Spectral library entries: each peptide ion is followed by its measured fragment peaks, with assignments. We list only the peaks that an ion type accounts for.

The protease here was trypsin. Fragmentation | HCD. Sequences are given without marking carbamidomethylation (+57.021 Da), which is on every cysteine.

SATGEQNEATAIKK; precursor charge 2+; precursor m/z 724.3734
129.102[100](y1-H2O)  130.086[17](y1-NH3)  131.082[32](a2)  147.113[34](y1)  159.076[45](b2)
187.071[4](int. GE)  242.186[5](int. IK)  257.199[6](y2-H2O)  258.108[4](int. EQ)  260.125[18](b3)
270.109[4](int. TGE-H2O)  275.208[46](y2)  288.118[7](int. TGE)  299.135[13](b4-H2O)  388.293[16](y3)
416.179[4](int. TGEQ)  428.179[7](b5-H2O)  459.332[13](y4)  493.269[6](y9-NH3²⁺)  501.784[5](y9²⁺)
560.378[17](y5)  566.307[7](y10²⁺)  574.250[4](b6)  594.815[34](y11²⁺)  631.410[22](y6)
636.333[17](y12-H2O²⁺)  645.339[89](y12²⁺)  680.855[15](y13²⁺)  715.367[78](p-H2O²⁺)  760.458[24](y7)
800.295[4](b8-NH3)  874.498[52](y8)  984.543[5](y9-H2O)  985.537[24](y9-NH3)  1002.561[40](y9)
1042.461[5](b11-H2O)  1131.607[18](y10)  1155.538[5](b12-H2O)  1188.626[57](y11)  1289.667[19](y12)
Confidence: high, 99%

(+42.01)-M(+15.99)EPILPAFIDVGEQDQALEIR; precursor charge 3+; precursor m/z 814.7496
120.081[69](immonium F)  162.058[9](a1)  169.097[15](int. PA)  175.119[30](y1)  183.149[35](int. PI-CO)
187.071[11](int. GE)  190.053[100](b1)  201.123[21](int. ID-CO)  211.144[40](int. PI)  229.118[17](int. ID)
244.092[8](int. QD)  255.098[14](b2-CH4SO)  288.202[37](y2)  316.166[17](int. PAF)  319.095[17](b2)
324.228[17](int. PIL)  340.188[12](int. EPI)  416.148[7](b3)  417.245[29](y3)  429.250[10](int. LPAF)
453.273[7](int. EPIL)  501.238[14](a4)  529.232[35](b4)  530.329[17](y4)  544.276[31](int. PAFID)
601.368[19](y5)  642.316[17](b5)  729.425[24](y6)  844.453[29](y7)  900.959[9](y16²⁺)
957.482[10](b8)  972.513[29](y8)  1101.561[17](y9)  1158.575[66](y10)  1257.646[16](y11)
1372.669[26](y12)  1485.758[8](y13)  1800.916[12](y16)
Confidence: high, 99%

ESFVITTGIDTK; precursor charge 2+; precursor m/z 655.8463
120.081[62](immonium F)  129.102[15](y1-H2O)  143.118[3](int. GI-CO)  147.113[10](y1)  171.113[3](int. GI)
185.165[4](int. VI-CO)  187.143[3](int. IT-CO)  189.086[4](a2)  197.129[2](int. IT-H2O)  199.071[16](b2-H2O)
213.159[3](int. VI)  215.138[9](int. IT)  217.081[11](b2)  219.149[16](int. FV-CO)  235.106[3](int. SF)
247.144[5](int. FV)  248.161[17](y2)  346.140[32](b3-H2O)  363.187[11](y3)  364.150[25](b3)
387.188[4](int. TGID)  435.226[5](a4)  445.208[22](b4-H2O)  463.217[9](b4)  533.290[16](y5)
558.294[3](b5-H2O)  616.332[3](y6-H2O)  634.341[29](y6)  735.388[88](y7)  830.467[9](y8-H2O)
848.470[100](y8)  947.540[29](y9)  1094.600[11](y10)
Confidence: high, 99%

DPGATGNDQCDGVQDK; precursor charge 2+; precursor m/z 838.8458
129.102[18](y1-H2O)  130.086[7](y1-NH3)  147.113[19](y1)  155.081[8](int. PG)  185.092[26](a2)
213.087[38](b2)  226.119[15](int. PGA)  252.097[15](b3-H2O)  262.139[30](y2)  270.108[94](b3)
313.149[20](a4)  327.164[8](int. PGAT)  341.145[61](b4)  372.189[19](y3-H2O)  373.171[22](y3-NH3)
390.197[26](y3)  414.198[7](a5)  424.181[20](b5-H2O)  442.193[37](b5)  481.205[3](b6-H2O)
489.263[8](y4)  499.210[10](b6)  546.290[52](y5)  613.260[11](b7)  661.315[23](y6)
668.773[8](y12²⁺)  728.280[6](b8)  772.323[20](y15-H2O²⁺)  781.329[35](y15²⁺)  821.338[41](y7)
829.836[18](p-H2O²⁺)  830.331[24](p-NH3²⁺)  856.338[7](b9)  931.390[4](y8-H2O)  932.376[17](y8-NH3)
949.409[21](y8)  1016.368[6](b10)  1064.426[31](y9)  1178.474[23](y10)  1188.423[6](b12)
1218.459[7](y11-NH3)  1235.493[94](y11)  1287.482[7](b13)  1318.510[9](y12-H2O)  1319.514[12](y12-NH3)
1336.543[100](y12)  1407.573[13](y13)  1446.577[3](y14-H2O)  1464.596[20](y14)
Confidence: high, 99%